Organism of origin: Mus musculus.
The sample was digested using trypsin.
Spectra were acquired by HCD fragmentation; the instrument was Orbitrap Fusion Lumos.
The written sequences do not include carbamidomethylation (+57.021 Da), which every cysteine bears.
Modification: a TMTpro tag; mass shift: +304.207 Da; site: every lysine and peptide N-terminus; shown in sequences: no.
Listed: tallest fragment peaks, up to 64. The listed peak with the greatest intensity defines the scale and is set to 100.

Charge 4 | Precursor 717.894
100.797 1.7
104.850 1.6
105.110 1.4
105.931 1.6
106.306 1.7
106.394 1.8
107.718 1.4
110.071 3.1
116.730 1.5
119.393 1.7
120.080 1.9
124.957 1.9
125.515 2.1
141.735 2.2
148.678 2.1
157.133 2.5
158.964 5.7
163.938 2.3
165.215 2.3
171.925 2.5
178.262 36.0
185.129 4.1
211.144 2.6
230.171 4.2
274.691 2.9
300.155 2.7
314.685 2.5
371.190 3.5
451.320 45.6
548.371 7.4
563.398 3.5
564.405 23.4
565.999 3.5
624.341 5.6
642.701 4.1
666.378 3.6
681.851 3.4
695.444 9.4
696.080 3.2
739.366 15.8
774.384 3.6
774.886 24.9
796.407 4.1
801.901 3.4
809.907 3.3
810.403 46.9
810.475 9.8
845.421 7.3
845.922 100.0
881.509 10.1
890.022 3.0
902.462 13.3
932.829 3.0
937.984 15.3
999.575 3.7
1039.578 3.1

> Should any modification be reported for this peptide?
No, none to report.

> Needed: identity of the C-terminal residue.
Lysine, written K.

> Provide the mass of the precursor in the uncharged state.
2867.547 Da, the result of (m/z minus 1.00728) times 4.

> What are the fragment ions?
y1 (451.320), y2 (564.405), y3 (695.444), y4 (810.475), y5 (881.509), b7 (1039.578), b9^2 (624.341), b10^2 (681.851), b11^2 (739.366), b12^2 (774.886), b13^2 (810.403), b14^2 (845.922), b15^2 (902.462), b16^2 (937.984), LA-CO internal (157.133), LA internal (185.129), IAD internal (300.155), AIAD internal (371.190), immonium H (110.071), immonium F (120.080)

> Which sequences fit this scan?
TFSLANTHADDAAAIAIADMLK (99%)

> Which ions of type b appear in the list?
b7, b9, b10, b11, b12, b13, b14, b15 and b16.

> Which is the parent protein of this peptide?
Leiomodin-2 (Lmod2, Q3UHZ5), residues 251 to 272.

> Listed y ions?
y1, y2, y3, y4 and y5.

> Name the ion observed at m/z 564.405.
m/z: 564.405 | Ion: y2 | Description: the last 2 residues (LK), charge 1+